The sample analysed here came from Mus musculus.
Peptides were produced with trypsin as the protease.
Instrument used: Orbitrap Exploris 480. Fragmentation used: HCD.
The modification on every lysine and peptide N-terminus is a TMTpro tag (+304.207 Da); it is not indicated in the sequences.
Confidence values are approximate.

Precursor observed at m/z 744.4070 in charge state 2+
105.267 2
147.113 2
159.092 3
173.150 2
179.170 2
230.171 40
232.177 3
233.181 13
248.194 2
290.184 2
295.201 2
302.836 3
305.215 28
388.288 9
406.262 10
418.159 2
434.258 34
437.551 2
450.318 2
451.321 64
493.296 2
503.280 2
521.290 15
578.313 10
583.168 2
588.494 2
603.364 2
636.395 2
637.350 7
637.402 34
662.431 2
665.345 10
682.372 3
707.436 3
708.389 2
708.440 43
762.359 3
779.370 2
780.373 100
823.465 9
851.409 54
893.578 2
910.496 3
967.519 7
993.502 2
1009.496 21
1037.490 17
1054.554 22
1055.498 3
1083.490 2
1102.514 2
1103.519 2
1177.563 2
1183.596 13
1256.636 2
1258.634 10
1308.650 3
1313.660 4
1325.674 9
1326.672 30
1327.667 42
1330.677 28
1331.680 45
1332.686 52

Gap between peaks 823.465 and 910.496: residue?
Gap 87.031: serine (S), residue mass 87.032.

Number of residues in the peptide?
Number of residues: 8.

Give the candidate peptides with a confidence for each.
ESGSDAWK
Confidence: 0.99
Could also be: n/a

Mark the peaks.
imm(W) (159.092); cleaved tag (305.215); a1 (406.262); b1 (434.258); y1 (451.321); a2 (493.296); b2-H2O (503.280); b2 (521.290); b3 (578.313); a4 (637.350); y2 (637.402); b4 (665.345); y3 (708.440); b5-H2O (762.359); b5 (780.373); y4 (823.465); b6 (851.409); y5 (910.496); y6 (967.519); a7 (1009.496); b7 (1037.490); y7 (1054.554)

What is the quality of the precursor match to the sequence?
The expected m/z is 744.4029, making the error +5.5 ppm.

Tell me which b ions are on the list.
b1, b2, b3, b4, b5, b6 and b7.